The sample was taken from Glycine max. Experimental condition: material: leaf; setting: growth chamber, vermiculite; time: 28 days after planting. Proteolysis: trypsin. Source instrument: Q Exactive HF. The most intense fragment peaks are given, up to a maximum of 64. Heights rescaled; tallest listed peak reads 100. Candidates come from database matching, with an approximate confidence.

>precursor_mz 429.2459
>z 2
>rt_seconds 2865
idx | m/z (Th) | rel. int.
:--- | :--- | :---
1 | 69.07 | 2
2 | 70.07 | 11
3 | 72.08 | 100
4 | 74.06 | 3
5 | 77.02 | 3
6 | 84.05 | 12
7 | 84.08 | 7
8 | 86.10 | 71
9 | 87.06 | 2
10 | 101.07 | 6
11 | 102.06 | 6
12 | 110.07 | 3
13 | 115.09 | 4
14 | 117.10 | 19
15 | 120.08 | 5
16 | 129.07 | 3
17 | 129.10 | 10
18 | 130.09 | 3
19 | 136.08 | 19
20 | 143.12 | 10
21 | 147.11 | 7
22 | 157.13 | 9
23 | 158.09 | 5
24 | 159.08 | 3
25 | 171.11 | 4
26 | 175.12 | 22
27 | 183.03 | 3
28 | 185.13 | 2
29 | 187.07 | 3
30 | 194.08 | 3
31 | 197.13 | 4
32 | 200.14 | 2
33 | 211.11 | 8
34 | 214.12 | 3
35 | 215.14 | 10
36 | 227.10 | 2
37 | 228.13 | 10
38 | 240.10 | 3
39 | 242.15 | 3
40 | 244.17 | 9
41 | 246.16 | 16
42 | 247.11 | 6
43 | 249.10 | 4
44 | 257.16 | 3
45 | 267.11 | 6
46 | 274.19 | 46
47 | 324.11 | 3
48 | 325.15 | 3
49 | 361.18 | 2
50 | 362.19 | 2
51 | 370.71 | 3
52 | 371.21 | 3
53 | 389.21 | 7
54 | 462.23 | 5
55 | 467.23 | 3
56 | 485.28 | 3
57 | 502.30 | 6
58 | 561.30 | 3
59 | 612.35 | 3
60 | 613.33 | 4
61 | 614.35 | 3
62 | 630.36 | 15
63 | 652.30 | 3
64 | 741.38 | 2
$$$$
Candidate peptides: {"VQQLDVR": "confident, 99%"}
Formula: C36H64N12O12
Mass error: +0.7 ppm
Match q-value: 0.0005
Observed mass: 856.477 Da
Annotated peaks: 175.12 = y1, 274.19 = y2, 389.21 = y3, 502.30 = y4, 630.36 = y5, 228.13 = b2, 158.09 = y1-17, 257.16 = y2-17, 371.21 = y3-18, 612.35 = y5-18, 613.33 = y5-17, 741.38 = y6-17, 370.71 = y6-18^2, 211.11 = b2-17, 200.14 = a2, 242.15 = int. QL, 72.08 = imm(V), 84.05 = imm(Q-17), 86.10 = imm(L/I), 101.07 = imm(Q)